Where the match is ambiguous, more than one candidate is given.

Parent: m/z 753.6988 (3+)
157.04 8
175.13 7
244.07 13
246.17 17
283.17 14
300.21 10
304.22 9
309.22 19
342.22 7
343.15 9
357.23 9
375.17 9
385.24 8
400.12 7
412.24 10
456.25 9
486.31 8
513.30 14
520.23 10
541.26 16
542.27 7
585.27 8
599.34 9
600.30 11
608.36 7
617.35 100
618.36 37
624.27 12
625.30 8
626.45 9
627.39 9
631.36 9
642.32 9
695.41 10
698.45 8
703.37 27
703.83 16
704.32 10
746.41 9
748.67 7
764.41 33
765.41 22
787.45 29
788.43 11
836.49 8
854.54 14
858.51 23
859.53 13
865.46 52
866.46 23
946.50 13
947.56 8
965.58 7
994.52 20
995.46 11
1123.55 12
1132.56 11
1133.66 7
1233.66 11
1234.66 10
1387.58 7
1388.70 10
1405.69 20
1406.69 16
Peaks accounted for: y1 175.13, y2 304.22, y5++ 309.22, a4 357.23, b4 385.24, b5 456.25, b6 513.30, y4 520.23, y5-H2O 599.34, y5-NH3 600.30, b7-H2O 608.36, y5 617.35, y5 M+1 618.36, b7 626.45, y12++ 703.37, y6-H2O 746.41, b15++ 748.67, y6 764.41, b9-H2O 836.49, b9 854.54, y7 865.46, y7 M+1 866.46, y8 994.52, y9 1123.55, y12-H2O 1387.58, y12-NH3 1388.70, y12 1405.69, y12 M+1 1406.69
Assignment: GVIDAGLEVPANEETFPSEER - secure
Elemental formula: C97H151N25O37 | Precursor error: +1.9 ppm | Intensity explained: 56% | Backbone bonds with an ion: 13 of 20 | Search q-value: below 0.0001 | Protein's organism: Nitrosopumilus maritimus

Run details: Sample organism: Nitrosopumilus maritimus SCM1. Conditions of this sample: strain: SCM1; material: whole cells; medium: trace metal clean medium with 1 mM ammonia. Proteolysis: trypsin. Mass spectrometer: Orbitrap Fusion. The fragment scans are low resolution (about ±0.5 m/z).